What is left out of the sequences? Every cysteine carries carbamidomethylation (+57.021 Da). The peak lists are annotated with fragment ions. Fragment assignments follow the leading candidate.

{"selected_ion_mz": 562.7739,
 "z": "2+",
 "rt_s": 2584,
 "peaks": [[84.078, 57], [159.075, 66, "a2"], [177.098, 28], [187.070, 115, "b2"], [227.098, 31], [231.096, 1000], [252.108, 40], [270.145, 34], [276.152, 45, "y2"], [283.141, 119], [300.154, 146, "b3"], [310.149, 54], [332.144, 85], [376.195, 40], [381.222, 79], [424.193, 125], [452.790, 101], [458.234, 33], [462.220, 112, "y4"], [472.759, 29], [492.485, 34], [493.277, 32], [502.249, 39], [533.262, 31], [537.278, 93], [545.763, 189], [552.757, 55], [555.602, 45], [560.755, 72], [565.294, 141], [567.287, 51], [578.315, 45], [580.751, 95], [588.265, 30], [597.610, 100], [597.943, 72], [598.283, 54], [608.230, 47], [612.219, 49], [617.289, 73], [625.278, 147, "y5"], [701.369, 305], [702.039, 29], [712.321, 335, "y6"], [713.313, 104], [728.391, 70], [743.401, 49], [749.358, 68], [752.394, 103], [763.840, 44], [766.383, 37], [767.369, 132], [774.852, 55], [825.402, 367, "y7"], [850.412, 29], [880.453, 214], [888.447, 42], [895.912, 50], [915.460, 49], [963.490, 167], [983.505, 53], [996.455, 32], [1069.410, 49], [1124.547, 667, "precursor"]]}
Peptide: GEIISYGEEK [99%]
Calculated mass: 1123.5397 Da; Precursor error: -5.8 ppm; Matched intensity: 29%; Protein match: DNA primase DnaG (dnaG, A0A1N5W8K3); Position in protein: 152-161; Neutral mass: 1123.533 Da; Residues whose order the peaks leave open: G1-E2, G7-E8, E9-K10

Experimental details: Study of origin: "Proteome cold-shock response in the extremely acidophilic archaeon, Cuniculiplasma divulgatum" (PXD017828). The sample comes from Cuniculiplasma divulgatum. The sample: strain: S5 (JCM 30642T); material: cells; medium: modified DSMZ medium 88. Enzyme used for proteolysis: trypsin.